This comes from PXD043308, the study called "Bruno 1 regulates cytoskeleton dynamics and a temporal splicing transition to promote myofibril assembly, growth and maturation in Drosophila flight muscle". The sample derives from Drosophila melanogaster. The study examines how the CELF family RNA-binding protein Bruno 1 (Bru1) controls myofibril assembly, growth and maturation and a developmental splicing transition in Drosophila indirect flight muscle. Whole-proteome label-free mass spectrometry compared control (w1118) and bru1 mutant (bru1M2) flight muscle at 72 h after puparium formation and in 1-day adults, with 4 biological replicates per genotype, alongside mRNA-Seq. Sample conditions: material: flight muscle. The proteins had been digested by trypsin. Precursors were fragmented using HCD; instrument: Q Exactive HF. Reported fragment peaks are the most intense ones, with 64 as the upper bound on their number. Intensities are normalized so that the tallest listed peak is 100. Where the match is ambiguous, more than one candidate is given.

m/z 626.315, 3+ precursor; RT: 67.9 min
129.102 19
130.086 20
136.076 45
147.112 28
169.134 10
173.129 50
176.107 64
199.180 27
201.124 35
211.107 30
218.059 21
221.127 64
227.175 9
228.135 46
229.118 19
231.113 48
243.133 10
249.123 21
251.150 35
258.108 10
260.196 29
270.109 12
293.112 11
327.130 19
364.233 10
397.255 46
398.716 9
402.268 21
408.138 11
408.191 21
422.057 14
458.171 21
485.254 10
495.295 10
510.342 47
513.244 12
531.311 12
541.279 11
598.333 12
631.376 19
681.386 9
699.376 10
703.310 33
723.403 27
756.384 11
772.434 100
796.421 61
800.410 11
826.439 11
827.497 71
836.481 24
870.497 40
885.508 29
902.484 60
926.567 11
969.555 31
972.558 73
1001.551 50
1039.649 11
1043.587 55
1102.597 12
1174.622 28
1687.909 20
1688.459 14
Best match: VQESAGMMASIFDLHIK (high)
Mods: none; Molecular formula: C82H133N21O25S2; Calculated monoisotopic mass: 1875.9223 Da; Intensity explained: 34%; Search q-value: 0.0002; Observed mass: 1875.923 Da
Identified fragments:
129.102 19 y1-H2O
130.086 20 y1-NH3
136.076 45 ?
147.112 28 y1
169.134 10 ?
173.129 50 ?
176.107 64 ?
199.180 27 ?
201.124 35 ?
211.107 30 b2-NH3
218.059 21 ?
221.127 64 ?
227.175 9 ?
228.135 46 b2
229.118 19 ?
231.113 48 ?
243.133 10 ?
249.123 21 ?
251.150 35 ?
258.108 10 ?
260.196 29 y2
270.109 12 ?
293.112 11 ?
327.130 19 ?
364.233 10 internal LHI
397.255 46 y3
398.716 9 ?
402.268 21 ?
408.138 11 ?
408.191 21 ?
422.057 14 ?
458.171 21 ?
485.254 10 ?
495.295 10 ?
510.342 47 y4
513.244 12 internal FDLH
531.311 12 ?
541.279 11 ?
598.333 12 ?
631.376 19 ?
681.386 9 ?
699.376 10 ?
703.310 33 b7
723.403 27 ?
756.384 11 ?
772.434 100 y6
796.421 61 ?
800.410 11 ?
826.439 11 ?
827.497 71 ?
836.481 24 ?
870.497 40 ?
885.508 29 y7
902.484 60 ?
926.567 11 ?
969.555 31 ?
972.558 73 y8
1001.551 50 ?
1039.649 11 ?
1043.587 55 y9
1102.597 12 ?
1174.622 28 y10
1687.909 20 ?
1688.459 14 ?
Further peaks fit a co-eluting peptide: FTVEELEAALK/2 at m/z 625.34, with b2 249.123, y4 402.268, y5 531.311, y8 902.484, y9 1001.551, y10 1102.597